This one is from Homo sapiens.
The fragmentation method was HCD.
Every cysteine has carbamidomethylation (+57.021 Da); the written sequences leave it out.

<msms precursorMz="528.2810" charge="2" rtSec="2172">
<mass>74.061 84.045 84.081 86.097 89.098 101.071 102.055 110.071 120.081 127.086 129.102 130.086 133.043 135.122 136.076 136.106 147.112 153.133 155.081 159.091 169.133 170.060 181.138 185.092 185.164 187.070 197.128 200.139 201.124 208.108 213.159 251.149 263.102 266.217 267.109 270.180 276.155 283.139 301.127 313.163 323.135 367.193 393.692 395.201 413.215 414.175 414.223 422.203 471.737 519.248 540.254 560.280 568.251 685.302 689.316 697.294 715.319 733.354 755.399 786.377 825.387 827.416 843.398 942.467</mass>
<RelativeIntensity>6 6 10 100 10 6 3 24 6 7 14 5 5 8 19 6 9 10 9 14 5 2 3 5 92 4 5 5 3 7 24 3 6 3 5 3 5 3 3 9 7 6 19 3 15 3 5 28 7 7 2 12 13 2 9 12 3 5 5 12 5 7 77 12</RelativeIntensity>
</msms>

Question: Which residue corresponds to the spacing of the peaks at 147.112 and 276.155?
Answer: Peak-to-peak difference 129.043; matches glutamate (E), residue mass 129.043.

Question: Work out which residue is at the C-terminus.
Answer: That is lysine (K).

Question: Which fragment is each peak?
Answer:
147.112  y(1)+ +K
276.155  y(2)+ +E
413.215  y(3)+ +H
560.280  y(4)+ +F
786.377  y(6)+ +PE
393.692  y(6)++
843.398  y(7)+ +G
422.203  y(7)++
942.467  y(8)+ +V
471.737  y(8)++
213.159  b(2)+ +LV
270.180  b(3)+ +G
129.102  y(1)-H2O+
130.086  y(1)-NH3+
395.201  y(3)-H2O+
825.387  y(7)-H2O+
185.164  a(2)+
127.086  internal-GP-CO
155.081  internal-GP
267.109  internal-HE
414.175  internal-EFH
84.045  immonium E-H2O
84.081  immonium K-NH3
86.097  immonium L/I
102.055  immonium E
110.071  immonium H
120.081  immonium F

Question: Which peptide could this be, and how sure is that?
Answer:
#1 LVGPEFHEK (prob. 0.99)